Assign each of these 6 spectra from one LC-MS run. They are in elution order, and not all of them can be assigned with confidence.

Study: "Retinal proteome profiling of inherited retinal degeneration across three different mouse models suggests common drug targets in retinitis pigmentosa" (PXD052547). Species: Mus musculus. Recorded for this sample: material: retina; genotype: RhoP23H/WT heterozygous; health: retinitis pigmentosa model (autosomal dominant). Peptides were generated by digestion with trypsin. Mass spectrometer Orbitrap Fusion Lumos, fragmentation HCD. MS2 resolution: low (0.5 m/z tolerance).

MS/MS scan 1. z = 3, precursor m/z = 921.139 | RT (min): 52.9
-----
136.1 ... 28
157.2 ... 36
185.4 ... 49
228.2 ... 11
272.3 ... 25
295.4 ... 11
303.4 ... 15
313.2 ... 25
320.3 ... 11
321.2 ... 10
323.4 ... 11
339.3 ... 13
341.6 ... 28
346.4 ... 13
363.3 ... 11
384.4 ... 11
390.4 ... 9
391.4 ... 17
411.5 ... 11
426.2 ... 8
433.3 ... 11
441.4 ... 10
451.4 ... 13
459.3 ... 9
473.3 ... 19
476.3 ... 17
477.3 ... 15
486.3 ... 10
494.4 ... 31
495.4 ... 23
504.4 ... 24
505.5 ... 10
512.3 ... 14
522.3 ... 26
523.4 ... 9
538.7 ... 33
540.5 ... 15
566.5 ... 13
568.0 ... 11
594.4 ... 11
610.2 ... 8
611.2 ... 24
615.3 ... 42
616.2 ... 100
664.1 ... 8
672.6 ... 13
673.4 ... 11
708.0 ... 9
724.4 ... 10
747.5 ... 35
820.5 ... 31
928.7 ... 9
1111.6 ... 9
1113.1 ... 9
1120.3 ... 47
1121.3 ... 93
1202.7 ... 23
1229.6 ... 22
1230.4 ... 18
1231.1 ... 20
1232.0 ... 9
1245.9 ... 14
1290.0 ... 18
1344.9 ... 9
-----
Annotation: y4 at 473.3 | y5 +H at 610.2 | y7 +PL at 820.5 | y10 2+ +PSA at 538.7 | y12 +PG at 1229.6 | y12 2+ at 615.3 | y13 2+ +N at 672.6 | y14 2+ +A at 708.0 | y19 2+ at 928.7 | y23 2+ at 1120.3 | y23 3+ at 747.5 | b2 +LA at 185.4 | b5 +SSY at 522.3 | b5-H2O at 504.4 | a5 at 494.4 | a2 or y1-H2O at 157.2 | y2 or b3 at 272.3 | Y immonium at 136.1 | b5-H2O isotope at 505.5 | b5 isotope at 523.4
Possible sequences:
#1 LASSYPSQAGVALTANPGPSAPLHSNPR at M+1 (prob. 65%)
#2 LASSYPSQAGVALTAN(deam)PGPSAPLHSNPR (prob. 15%)
#3 LASSYPSQ(deam)AGVALTANPGPSAPLHSNPR (prob. 5%)
#4 something else (prob. 15%)

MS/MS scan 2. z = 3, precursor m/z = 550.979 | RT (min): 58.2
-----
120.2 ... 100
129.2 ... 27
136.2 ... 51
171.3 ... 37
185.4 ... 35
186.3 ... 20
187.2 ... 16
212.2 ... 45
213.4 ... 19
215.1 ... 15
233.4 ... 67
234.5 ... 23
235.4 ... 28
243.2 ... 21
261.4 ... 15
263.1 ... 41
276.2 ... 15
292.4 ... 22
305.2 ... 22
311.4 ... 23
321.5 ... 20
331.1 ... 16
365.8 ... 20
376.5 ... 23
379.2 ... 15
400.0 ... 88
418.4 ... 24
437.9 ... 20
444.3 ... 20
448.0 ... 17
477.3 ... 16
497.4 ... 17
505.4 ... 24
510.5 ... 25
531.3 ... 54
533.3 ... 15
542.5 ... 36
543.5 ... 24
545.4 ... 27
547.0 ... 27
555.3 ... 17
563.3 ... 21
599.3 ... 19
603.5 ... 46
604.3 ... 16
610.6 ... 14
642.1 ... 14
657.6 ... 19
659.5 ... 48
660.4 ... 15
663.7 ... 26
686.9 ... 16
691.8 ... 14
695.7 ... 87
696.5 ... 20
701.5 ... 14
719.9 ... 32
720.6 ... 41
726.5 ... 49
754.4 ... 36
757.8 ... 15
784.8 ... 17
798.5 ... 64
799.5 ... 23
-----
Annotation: y3 +SAK at 305.2 | y4 +I at 418.4 | y5 +L at 531.3 | y6 +Q at 659.5 | y13 2+ at 695.7 | b7 2+ at 379.2 | b2-H2O at 243.2 | a2 at 233.4 | F immonium at 120.2 | Y immonium at 136.2 | y6 isotope at 660.4
Possible sequences:
#1 FIGKPDVAYQLISAK at M+1 (prob. 60%)
#2 FIGKPDVAYQ(deam)LISAK (prob. 10%)
#3 VAVSADPNVPNVIVTR (prob. 5%)
#4 something else (prob. 25%)

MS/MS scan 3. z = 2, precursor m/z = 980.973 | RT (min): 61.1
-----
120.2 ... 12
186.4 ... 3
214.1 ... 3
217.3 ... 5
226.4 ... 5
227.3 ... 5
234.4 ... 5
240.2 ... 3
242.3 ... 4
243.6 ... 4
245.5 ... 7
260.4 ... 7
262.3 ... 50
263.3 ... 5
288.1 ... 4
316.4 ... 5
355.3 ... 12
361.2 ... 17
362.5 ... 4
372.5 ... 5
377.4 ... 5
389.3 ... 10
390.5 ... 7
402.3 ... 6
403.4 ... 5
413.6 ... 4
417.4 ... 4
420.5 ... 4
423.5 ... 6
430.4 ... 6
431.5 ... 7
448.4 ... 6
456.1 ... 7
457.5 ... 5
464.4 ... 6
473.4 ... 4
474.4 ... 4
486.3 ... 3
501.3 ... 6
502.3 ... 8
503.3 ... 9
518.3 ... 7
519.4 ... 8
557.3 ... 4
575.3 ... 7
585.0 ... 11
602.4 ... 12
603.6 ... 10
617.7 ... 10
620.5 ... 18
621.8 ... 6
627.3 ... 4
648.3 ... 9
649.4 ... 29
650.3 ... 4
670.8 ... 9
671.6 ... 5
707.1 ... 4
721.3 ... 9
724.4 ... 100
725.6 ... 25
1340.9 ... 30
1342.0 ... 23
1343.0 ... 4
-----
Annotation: y3 +TTR at 377.4 | y4 +S at 464.4 | y5 +Y at 627.3 | y6 +P at 724.4 | y11 at 1340.9 | y11 2+ at 670.8 | y12 2+ +T at 721.3 | b2 +FN at 262.3 | b3 +V at 361.2 | b4 +S at 448.4 | b5 +A at 519.4 | b6 +T at 620.5 | b4-H2O at 430.4 | b5-H2O at 501.3 | b5-NH3 at 502.3 | b6-H2O at 602.4 | a2 at 234.4 | a4 at 420.5 | y11 isotope at 1342.0
Possible sequences:
#1 FNVSATPEQYVPYSTTR at M+1 (prob. 90%)

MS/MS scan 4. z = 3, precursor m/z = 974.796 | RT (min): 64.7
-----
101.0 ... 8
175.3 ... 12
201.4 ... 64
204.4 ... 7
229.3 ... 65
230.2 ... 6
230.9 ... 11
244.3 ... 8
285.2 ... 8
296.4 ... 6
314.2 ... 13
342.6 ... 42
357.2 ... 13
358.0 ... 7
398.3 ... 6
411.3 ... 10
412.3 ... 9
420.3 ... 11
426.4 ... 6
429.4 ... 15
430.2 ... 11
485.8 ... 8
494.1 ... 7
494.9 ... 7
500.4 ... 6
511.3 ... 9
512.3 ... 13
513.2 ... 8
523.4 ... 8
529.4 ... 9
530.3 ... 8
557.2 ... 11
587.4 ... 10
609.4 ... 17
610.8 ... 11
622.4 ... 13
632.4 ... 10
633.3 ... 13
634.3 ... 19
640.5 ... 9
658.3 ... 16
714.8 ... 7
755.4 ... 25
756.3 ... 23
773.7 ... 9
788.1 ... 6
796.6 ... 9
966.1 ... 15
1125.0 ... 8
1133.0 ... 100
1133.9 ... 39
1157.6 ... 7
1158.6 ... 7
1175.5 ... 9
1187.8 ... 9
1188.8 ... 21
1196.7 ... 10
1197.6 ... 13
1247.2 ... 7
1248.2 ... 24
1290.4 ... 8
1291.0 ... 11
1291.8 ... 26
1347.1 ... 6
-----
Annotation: y3 +SWK at 420.3 | y4 +H at 557.2 | y22 2+ at 1196.7 | y23 2+ +T at 1247.2 | y24 2+ +S at 1291.0 | y25 2+ +L at 1347.1 | b2 +DL at 229.3 | b3 +L at 342.6 | b4 +S at 429.4 | b15 2+ at 773.7 | b4-H2O at 411.3 | b5-H2O at 512.3 | a2 at 201.4 | a3 at 314.2 | a11 at 1157.6 | b6-H2O or y5-H2O at 640.5 | y5 or b6 at 658.3 | y6 or b7 at 755.4 | y21 2+ or b22 2+ at 1133.0
Possible sequences:
#1 DLLSTQPSETLASSDSFASTQPTHSWK at M+1 (prob. 45%)
#2 DLLSTQPSETLASSDSFASTQ(deam)PTHSWK (prob. 25%)
#3 something else (prob. 30%)
The extra dalton could be deamidation or an isotope peak.

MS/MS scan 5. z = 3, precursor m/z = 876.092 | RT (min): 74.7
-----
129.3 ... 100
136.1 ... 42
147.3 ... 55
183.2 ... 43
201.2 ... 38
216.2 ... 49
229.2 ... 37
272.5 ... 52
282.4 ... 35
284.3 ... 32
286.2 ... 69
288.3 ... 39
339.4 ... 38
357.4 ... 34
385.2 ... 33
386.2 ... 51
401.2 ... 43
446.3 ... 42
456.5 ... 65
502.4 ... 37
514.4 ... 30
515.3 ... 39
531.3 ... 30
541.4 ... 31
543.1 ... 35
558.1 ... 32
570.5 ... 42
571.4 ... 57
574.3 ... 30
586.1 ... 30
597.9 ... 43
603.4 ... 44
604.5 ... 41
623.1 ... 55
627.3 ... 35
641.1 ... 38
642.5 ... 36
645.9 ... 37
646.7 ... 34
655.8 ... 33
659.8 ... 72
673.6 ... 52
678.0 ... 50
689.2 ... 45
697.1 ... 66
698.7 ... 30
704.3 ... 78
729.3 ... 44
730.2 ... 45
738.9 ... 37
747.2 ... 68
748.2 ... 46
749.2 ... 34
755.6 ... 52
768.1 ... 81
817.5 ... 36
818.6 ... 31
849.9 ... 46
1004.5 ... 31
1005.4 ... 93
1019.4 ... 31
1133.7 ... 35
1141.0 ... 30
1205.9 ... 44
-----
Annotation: no assignments
Possible sequences: none found

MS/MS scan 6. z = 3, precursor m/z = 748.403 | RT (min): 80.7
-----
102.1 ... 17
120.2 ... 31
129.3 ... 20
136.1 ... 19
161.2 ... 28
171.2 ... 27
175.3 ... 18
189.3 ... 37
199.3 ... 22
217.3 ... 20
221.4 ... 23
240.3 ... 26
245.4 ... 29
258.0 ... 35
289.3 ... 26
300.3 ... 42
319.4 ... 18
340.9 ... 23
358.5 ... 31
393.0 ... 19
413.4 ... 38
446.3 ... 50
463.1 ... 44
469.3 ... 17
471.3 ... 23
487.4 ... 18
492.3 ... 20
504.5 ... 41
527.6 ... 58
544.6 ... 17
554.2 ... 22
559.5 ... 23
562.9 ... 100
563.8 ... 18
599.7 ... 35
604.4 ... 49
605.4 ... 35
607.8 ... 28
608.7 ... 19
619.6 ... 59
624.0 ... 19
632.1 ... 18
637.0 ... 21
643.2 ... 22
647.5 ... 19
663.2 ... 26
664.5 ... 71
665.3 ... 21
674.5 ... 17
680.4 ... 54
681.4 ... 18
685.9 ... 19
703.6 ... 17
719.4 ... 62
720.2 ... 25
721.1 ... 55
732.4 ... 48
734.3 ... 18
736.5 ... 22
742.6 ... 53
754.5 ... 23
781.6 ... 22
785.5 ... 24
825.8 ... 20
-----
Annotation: y1 +R at 175.3 | y6 at 604.4 | y7 +D at 719.4 | b3 2+ +RAI at 171.2 | b6 +EK(carb)L at 754.5 | b8 2+ +AV at 463.1 | b9 2+ +E at 527.6 | b10 2+ +A at 562.9 | b11 2+ +L at 619.6 | b12 2+ +S at 663.2 | b7 2+ or b11 3+ at 413.4 | b6-H2O or y15-H2O 2+ at 736.5 | parent-H2O 3+ at 742.6 | y7 isotope at 720.2
Possible sequences:
#1 RAIEK(carb)LAVEALSSLDGDLSGR (prob. 65%)
#2 something else (prob. 35%)